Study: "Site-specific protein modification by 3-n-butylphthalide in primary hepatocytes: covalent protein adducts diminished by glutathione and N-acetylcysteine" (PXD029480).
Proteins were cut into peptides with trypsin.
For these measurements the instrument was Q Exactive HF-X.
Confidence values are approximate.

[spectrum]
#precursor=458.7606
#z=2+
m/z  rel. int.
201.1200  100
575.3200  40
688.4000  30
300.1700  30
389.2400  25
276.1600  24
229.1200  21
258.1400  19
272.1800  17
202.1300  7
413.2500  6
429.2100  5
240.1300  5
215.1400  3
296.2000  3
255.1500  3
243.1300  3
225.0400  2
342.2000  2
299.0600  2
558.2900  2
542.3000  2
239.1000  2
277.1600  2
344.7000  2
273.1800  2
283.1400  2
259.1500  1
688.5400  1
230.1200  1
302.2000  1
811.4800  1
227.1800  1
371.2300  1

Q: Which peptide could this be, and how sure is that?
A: DLIWLEK - fairly high, 90%

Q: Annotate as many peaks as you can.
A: 201.12 a2, 229.12 b2, 258.14 y2-H2O, 276.16 y2, 300.17 int(IW), 342.20 b3, 344.70 y5 2+, 371.23 y3-H2O, 389.24 y3, 542.30 int(IWLE), 558.29 y4-NH3, 575.32 y4, 688.40 y5